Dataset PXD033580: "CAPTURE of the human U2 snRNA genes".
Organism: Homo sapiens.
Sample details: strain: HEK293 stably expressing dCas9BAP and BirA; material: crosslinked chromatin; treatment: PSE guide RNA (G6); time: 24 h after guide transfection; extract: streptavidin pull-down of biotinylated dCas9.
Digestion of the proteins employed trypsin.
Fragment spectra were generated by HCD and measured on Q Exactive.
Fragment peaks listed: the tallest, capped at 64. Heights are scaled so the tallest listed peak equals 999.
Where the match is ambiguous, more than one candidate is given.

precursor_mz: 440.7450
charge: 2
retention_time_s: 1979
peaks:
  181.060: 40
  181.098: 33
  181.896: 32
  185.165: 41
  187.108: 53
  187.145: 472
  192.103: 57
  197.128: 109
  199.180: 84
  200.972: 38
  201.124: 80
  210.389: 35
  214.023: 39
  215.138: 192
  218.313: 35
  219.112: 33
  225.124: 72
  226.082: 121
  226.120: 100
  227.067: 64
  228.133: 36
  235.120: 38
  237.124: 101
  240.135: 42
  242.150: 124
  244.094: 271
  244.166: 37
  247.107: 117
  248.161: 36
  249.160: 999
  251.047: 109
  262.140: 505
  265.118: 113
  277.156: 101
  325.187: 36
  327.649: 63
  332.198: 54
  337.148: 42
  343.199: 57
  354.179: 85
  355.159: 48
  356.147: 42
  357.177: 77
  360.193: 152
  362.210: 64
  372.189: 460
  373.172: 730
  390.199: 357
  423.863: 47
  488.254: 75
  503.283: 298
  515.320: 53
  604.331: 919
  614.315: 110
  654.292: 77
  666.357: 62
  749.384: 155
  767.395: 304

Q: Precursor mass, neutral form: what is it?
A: The neutral mass is 879.475 Da, from (m/z − 1.00728) × 2.

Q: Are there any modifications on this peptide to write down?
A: No, there is none to report.

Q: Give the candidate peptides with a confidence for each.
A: LYTLQDK (confidence 0.99)

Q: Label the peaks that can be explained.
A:
ion	m/z
internal TL-CO	187.145
internal TL-H2O	197.128
internal TL	215.138
internal YT-CO	237.124
internal LQ	242.150
internal QD	244.094
internal YT-H2O	247.107
a2	249.160
y2	262.140
internal YT	265.118
b2	277.156
internal TLQ-H2O	325.187
internal TLQ	343.199
internal LQD	357.177
b3-H2O	360.193
y3-H2O	372.189
y3-NH3	373.172
y3	390.199
y4	503.283
y5	604.331
y6-H2O	749.384
y6	767.395

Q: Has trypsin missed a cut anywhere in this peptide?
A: No.